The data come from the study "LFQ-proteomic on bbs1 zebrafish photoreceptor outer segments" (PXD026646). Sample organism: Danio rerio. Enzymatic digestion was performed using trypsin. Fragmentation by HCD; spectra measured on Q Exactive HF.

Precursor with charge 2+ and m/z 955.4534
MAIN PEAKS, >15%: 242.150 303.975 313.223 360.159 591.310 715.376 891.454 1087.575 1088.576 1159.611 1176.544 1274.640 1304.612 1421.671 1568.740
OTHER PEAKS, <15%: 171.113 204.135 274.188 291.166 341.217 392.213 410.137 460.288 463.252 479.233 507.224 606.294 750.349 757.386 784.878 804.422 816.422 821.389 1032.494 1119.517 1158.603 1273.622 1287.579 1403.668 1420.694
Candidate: MLDFVQGSSETPQTDVR (confidence 99%)
Modifications: none | Elemental formula: C80H128N22O30S | Calculated monoisotopic mass: 1908.8887 Da | Error: +1.8 ppm | Matched intensity: 28% | From protein: Neutral alpha-glucosidase AB (ganabb, F1Q6Z9) | Protein positions: 331-347 | Neutral mass: 1908.892 Da | Residues the ladder does not order: M1-D3, S9-E10, P12-D15, V16-R17
Ions assigned: 1176.54 y11+, 1304.61 y12+, 715.38 y6+, 360.16 b3+, 1032.49 y9+, 1287.58 y12-NH3+, 1403.67 y13+, 274.19 y2+, 507.22 b4+, 816.42 y7+, 606.29 b5+, 479.23 a4+, 1119.52 y10+